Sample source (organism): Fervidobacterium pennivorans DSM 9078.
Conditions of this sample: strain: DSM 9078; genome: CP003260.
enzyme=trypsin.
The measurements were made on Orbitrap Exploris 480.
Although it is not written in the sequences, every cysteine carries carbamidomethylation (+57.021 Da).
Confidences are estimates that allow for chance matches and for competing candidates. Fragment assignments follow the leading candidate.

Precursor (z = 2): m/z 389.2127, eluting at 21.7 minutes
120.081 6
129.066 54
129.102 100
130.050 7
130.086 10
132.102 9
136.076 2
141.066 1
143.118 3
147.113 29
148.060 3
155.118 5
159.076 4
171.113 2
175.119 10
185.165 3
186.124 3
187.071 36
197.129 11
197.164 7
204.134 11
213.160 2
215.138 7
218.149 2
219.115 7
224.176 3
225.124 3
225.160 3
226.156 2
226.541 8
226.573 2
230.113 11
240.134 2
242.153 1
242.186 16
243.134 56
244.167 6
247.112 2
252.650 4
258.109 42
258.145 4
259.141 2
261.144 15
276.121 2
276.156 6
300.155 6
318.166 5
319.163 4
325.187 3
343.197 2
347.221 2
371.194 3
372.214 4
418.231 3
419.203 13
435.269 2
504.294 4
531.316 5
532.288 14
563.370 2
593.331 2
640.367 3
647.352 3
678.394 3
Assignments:
y1-H2O 129.10
y1-NH3 130.09
y1 147.11
y2-H2O 186.12
y2 204.13
a2 219.12
b2 247.11
y3 319.16
y4 418.23
y5 531.32
Candidate: M(+15.99)VLVDGK
How sure: highly likely
Mods: oxidation on M1
Chemical formula: C33H60N8O11S
Monoisotopic mass: 776.4102 Da
Mass error: +0.8 ppm
Share of listed intensity explained: 29%
Bond coverage: 5 of 6
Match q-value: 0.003
Protein: Single-stranded DNA-binding protein (Ferpe_0231, H9UA37)
Organism: Fervidobacterium pennivorans
Measured neutral mass: 776.411 Da
Order not fixed by the main ion series: M1-V2